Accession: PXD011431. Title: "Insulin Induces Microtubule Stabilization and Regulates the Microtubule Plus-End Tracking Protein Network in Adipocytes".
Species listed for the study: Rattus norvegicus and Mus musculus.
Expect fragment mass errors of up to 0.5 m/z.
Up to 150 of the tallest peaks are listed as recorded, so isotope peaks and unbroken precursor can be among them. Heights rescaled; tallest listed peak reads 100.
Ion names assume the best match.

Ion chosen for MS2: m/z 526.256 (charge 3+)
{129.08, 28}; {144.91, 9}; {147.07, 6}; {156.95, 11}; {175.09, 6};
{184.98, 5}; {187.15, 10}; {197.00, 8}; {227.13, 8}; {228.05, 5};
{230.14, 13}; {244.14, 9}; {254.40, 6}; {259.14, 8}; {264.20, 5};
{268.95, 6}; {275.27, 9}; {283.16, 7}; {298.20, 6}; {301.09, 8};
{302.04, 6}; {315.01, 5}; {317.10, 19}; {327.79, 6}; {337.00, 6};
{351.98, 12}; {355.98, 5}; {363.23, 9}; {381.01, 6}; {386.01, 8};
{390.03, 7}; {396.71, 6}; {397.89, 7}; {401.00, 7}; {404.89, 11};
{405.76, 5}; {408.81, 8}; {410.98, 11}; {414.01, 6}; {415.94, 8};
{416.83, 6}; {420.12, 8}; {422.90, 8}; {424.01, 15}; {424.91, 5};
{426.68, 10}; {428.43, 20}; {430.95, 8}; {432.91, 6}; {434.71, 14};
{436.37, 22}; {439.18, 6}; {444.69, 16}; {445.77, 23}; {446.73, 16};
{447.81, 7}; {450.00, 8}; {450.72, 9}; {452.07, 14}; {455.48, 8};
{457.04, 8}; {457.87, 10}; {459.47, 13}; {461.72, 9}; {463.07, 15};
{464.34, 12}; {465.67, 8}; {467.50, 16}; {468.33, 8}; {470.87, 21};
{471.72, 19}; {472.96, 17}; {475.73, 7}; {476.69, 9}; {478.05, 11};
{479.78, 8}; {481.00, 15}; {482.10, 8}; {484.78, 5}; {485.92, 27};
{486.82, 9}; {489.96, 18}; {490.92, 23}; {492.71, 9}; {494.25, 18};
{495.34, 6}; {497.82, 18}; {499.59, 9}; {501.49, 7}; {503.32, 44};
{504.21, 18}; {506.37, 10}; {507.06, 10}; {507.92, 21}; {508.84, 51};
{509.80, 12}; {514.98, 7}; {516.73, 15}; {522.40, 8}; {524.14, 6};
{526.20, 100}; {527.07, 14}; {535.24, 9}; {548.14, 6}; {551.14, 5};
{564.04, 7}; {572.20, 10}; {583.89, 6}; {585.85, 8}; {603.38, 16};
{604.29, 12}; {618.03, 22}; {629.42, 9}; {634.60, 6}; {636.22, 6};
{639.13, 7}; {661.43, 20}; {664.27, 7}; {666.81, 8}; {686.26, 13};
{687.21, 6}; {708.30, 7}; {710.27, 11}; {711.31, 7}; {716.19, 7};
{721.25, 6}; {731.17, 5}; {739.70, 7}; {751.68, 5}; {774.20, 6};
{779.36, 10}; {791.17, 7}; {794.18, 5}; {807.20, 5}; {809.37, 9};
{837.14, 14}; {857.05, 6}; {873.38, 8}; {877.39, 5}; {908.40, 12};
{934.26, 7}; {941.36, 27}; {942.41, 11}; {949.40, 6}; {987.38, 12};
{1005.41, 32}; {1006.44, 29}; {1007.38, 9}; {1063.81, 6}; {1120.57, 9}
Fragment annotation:
y1 147.07
b2 156.95
y2 275.27
y8(2+) 503.32
b7 572.20
y11(2+) 618.03
y12(2+) 661.43
y5 664.27
y6 779.36
y7 908.40
y8 1005.41
y9 1120.57
Sequences that fit:
  VGVSGGDPEDM[Oxidation]EIKK	99%
Elemental formula: C65H109N17O26S | Calculated monoisotopic mass: 1575.7450 Da | Intensity explained: 11%